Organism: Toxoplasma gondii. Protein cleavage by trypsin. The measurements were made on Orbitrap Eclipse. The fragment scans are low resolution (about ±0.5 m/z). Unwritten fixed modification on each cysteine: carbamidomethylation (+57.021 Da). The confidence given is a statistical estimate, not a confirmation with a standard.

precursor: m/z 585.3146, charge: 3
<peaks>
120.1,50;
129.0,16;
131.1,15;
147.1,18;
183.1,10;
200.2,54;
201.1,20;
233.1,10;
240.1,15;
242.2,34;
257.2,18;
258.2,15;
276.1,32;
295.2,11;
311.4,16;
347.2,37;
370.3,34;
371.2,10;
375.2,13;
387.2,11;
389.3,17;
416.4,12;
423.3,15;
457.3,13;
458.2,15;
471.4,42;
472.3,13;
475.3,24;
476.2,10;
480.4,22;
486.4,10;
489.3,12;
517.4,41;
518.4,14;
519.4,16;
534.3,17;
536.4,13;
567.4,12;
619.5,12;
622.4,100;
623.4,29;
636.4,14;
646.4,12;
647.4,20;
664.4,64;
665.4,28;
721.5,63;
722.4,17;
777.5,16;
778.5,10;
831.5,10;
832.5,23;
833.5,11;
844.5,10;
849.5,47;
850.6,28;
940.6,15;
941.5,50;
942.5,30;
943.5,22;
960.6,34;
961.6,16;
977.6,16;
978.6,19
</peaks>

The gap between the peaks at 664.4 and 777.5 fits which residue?
The spacing of 113.1 matches leucine or isoleucine (L/I), whose residue mass is 113.1.

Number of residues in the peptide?
Residue count: 14.

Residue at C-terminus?
Lysine, symbol K.

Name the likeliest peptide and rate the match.
- LQQFFIQQVFQAEK 99%

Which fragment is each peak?
147.1 y1 | 276.1 y2 | 347.2 y3 | 475.3 y4 | 622.4 y5 | 721.5 y6 | 849.5 y7 | 977.6 y8 | 619.5 y10^2 | 242.2 b2 | 370.3 b3 | 664.4 b5 | 777.5 b6 | 457.3 y4-H2O | 831.5 y7-H2O | 832.5 y7-NH3 | 646.4 b5-H2O | 636.4 a5 | 489.3 y8^2 or a4 | 517.4 b4 or b8^2 | 120.1 F immonium | 371.2 b3 isotope | 476.2 y4 isotope | 623.4 y5 isotope | 665.4 b5 isotope | 722.4 y6 isotope | 778.5 b6 isotope | 833.5 y7-NH3 isotope | 850.6 y7 isotope

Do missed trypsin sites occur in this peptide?
Missed cleavages: none.

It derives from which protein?
Myosin H (TGME49_243250, A0A125YQD4), residues 482 to 495.

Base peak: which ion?
The peak at m/z 622.4 comes from y5, that is, the last 5 residues (FQAEK), charge 1+.

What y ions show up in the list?
y1, y2, y3, y4, y5, y6, y7, y8 and y10.